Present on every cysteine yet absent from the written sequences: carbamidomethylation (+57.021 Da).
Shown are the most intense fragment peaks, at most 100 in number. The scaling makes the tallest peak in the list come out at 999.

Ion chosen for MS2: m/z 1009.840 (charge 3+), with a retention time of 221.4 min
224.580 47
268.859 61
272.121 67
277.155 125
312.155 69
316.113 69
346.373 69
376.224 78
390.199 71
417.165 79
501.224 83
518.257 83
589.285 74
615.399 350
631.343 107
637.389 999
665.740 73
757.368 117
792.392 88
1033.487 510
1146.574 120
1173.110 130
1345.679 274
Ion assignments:
b2	277.155
DEA internal	316.113
b3	376.224
y3	390.199
y4	518.257
y5	631.343
b13++	792.392
y9	1146.574
y11	1345.679
Peptide: YLVLMYKDEIDEAVAQLSEWLQQDK [high, 90%]
Modified residues: none | Theoretical neutral mass: 3026.4947 Da | Cleavages seen: 8 of 24 | Species: Caenorhabditis elegans

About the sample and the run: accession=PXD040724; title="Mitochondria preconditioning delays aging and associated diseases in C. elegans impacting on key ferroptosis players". Biological source: Caenorhabditis elegans. About 4000 worms per sample lysed with a TissueLyser II, in-solution tryptic digestion, micro-SPE clean-up, LC-MS/MS on a Q Exactive. Recorded for this sample: material: whole worms; extract: tryptic digest of worm lysate. Digestion protease: trypsin. The instrument in this experiment was Q Exactive.